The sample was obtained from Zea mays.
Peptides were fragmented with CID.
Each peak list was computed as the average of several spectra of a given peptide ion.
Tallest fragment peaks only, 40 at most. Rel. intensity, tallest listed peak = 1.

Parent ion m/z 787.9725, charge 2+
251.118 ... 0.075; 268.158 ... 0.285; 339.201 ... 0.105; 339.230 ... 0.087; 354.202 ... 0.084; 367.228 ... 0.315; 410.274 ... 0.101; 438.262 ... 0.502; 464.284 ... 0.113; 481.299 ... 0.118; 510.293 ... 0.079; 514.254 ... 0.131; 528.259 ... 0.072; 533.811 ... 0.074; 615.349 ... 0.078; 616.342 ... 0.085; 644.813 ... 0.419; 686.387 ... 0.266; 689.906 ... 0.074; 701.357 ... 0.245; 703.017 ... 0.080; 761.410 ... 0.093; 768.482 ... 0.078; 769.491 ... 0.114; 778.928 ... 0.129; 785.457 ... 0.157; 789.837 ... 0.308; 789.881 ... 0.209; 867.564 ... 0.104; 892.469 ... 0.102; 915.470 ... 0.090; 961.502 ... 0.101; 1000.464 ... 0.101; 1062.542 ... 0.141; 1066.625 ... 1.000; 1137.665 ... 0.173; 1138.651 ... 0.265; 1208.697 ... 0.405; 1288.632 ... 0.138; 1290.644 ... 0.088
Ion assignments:
615.349  y6
686.387  y7 +A
785.457  y8 +V
1066.625  y11 +PAL
533.811  y11²⁺
1137.665  y12 +A
1208.697  y13 +A
689.906  y15²⁺ +AV
268.158  b3 +PVA
367.228  b4 +V
438.262  b5 +A
339.230  a4
410.274  a5
339.201  internal VAAP
Hits:
1) PVAVAAPALVAGAALQR	99%
Modified residues: none | Order taken from the database: P1-V2, P7-L9, G12-R17